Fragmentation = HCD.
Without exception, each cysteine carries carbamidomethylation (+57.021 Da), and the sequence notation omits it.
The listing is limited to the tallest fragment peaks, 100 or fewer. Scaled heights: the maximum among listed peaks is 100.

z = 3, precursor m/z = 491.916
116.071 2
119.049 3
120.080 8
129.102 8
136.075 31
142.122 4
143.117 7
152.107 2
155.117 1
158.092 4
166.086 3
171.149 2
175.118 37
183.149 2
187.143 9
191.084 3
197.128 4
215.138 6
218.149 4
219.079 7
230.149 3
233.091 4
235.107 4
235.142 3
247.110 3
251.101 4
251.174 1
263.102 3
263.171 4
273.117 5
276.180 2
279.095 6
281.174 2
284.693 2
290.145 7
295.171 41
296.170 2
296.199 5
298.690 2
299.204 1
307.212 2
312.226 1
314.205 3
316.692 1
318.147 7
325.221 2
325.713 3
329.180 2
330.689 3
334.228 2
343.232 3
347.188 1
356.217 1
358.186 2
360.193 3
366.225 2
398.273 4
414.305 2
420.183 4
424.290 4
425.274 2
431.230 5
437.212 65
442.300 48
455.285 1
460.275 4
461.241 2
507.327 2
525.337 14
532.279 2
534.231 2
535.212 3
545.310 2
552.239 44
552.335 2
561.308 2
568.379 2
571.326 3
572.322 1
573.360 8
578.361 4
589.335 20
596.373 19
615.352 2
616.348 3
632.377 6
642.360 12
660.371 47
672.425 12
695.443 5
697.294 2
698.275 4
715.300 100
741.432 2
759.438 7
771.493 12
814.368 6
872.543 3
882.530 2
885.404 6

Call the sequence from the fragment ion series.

For precursor m/z 491.916 and charge 3+: neutral mass 1472.726 Da.

y ladder from the C-terminus, baseline water + proton = 19.018:
y1 175.118: +156.100 = R
y2 290.145: +115.027 = D
y3 437.212: +147.067 = F
y4 552.239: +115.027 = D
y5 715.300: +163.061 = Y
y6 814.368: +99.068 = V
y7 885.404: +71.036 = A
Subtract the last y ion from the whole peptide (MH+): 588.33 = residues left unassigned

We read the b series from the N-terminus, starting from a proton (1.007):
b2 230.149: +229.142 = a gap, perhaps K + T
b3 343.232: +113.083 = L/I
b4 442.300: +99.068 = V
b5 589.335: +147.035 = M(+15.99)
b6 660.371: +71.036 = A
b7 759.438: +99.067 = V

These steps get as far as {229.142}LVM(+15.99)AVYDFDR, leaving the gaps open. I and L are not distinguished.

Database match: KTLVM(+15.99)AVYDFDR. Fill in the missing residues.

KT accounts for the 229.142 gap (calc. 229.143).
The whole peptide comes to 1472.733 Da, against 1472.726 measured.

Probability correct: 99%
Fragment annotation:
715.300	y5
437.212	y3
442.300	b4
660.371	b6
552.239	y4
295.171	b5 2+
175.118	y1
136.075	immonium Y
589.335	b5
596.373	b6-CH4SO
525.337	b5-CH4SO
642.360	b6-H2O
187.143	internal TL-CO
120.080	immonium F
318.147	internal VM(+15.99)A
219.079	internal M(+15.99)A
759.438	b7
290.145	y2
215.138	internal TL
814.368	y6
632.377	a6
279.095	internal YD
885.404	y7
695.443	b7-CH4SO
273.117	y2-NH3
431.230	internal LVM(+15.99)A
420.183	y3-NH3
698.275	y5-NH3
251.101	internal YD-CO
197.128	internal TL-H2O
424.290	b4-H2O
235.107	internal DF-CO
158.092	y1-NH3
360.193	internal LVM(+15.99)
263.102	internal DF
535.212	y4-NH3
247.110	internal VM(+15.99)
230.149	b2
330.689	b6 2+
314.205	internal TLV
191.084	internal M(+15.99)A-CO
571.326	b5-H2O
343.232	b3
425.274	b4-NH3
325.221	b3-H2O
741.432	b7-H2O
414.305	a4
461.241	internal TLVM(+15.99)
534.231	y4-H2O
697.294	y5-H2O